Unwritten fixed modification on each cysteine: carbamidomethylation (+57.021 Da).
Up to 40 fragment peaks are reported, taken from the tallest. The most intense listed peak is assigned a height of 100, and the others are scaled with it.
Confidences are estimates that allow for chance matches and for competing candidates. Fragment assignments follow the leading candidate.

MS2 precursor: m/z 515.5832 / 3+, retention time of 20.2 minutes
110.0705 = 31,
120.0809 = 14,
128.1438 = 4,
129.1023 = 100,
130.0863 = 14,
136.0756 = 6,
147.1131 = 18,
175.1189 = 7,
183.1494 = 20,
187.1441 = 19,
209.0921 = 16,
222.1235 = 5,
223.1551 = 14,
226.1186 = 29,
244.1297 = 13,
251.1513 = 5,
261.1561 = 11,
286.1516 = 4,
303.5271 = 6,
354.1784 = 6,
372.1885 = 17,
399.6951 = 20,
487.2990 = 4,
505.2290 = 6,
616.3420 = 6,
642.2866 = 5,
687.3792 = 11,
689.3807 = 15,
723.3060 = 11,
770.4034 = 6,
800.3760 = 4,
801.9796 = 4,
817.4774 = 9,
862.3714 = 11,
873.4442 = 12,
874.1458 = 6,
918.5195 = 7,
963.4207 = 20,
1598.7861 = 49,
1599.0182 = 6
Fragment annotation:
110.0705,H immonium
129.1023,y1-H2O
130.0863,y1-NH3
136.0756,Y immonium
147.1131,y1
226.1186,b2-H2O
244.1297,b2
261.1561,y2
354.1784,b3-H2O
372.1885,b3
505.2290,y4
642.2866,y5
862.3714,y7
963.4207,y8
Top candidate: DKQPLTGYHDENK [99%]
PTMs: none
Elemental formula: C66H101N19O24
Intensity explained: 50%
Backbone bonds with an ion: 8 of 12
Protein match: Hemicentin-1 (A0A5K4FDL1)
Taxon: Schistosoma mansoni
Neutral mass: 1543.728 Da
Order not shown by the fragments: D1-K2, P4-L5, G7-Y8, D10-E11

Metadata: The sample derives from Schistosoma mansoni. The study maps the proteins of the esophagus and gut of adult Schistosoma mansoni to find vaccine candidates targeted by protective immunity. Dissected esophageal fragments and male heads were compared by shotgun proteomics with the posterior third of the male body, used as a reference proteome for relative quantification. Experimental condition: material: esophageal fragment; time: adult, 45 days after mouse infection. Proteolytic enzyme: trypsin.